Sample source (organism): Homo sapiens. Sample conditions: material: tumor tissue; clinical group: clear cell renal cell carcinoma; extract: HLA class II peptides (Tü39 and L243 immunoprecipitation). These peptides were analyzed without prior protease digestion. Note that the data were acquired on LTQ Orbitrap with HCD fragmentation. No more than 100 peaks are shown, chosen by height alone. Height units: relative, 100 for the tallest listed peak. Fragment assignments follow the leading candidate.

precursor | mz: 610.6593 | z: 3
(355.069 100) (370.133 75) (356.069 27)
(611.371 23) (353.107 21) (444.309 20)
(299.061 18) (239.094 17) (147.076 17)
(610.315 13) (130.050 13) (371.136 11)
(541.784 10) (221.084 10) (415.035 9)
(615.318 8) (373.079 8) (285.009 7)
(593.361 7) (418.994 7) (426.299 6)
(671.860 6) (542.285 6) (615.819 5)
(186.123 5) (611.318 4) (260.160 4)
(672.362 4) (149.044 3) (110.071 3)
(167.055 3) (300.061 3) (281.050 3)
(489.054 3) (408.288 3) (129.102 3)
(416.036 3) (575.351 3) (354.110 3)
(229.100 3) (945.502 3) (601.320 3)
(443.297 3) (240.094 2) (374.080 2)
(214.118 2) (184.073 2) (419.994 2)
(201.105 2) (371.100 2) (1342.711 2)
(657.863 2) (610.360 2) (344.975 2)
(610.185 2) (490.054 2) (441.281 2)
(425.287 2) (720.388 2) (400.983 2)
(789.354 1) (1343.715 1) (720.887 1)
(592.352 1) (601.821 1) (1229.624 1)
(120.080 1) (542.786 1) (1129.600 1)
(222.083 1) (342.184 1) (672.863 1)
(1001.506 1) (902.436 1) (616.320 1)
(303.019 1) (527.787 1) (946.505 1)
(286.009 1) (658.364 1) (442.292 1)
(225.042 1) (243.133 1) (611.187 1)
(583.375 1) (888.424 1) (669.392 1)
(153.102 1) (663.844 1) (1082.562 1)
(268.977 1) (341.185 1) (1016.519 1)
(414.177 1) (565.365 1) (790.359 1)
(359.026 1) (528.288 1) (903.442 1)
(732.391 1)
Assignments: y1 at 147.076 | y1-17 at 130.050 | b9^2 at 541.784 | b10^2 at 615.318 | b11^2 at 671.860 | b9^2 M+1 at 542.285 | b10^2 M+1 at 615.819 | a2 at 186.123 | y2 at 260.160 | b11^2 M+1 at 672.362 | immonium H at 110.071 | b8 at 945.502 | b2 at 214.118 | b11 at 1342.711 | b4 at 441.281 | b12^2 at 720.388 | b11 M+1 at 1343.715 | b12^2 M+1 at 720.887 | b10 at 1229.624 | immonium F at 120.080 | b9^2 M+2 at 542.786 | b11^2 M+2 at 672.863 | b10^2 M+2 at 616.320 | b8 M+1 at 946.505 | y2-17 at 243.133 | b6 at 669.392 | b9 at 1082.562
Call: NVKVLDFEHFLPMLQ
Posterior probability: 0.99
Modified residues: none
Theoretical neutral mass: 1828.9546 Da
Intensity explained: 18%
Bond coverage: 10 of 14
Protein: Myosin light polypeptide 6 (MYL6, P60660)
Protein positions: 61-75
Species: Homo sapiens
Neutral mass: 1828.956 Da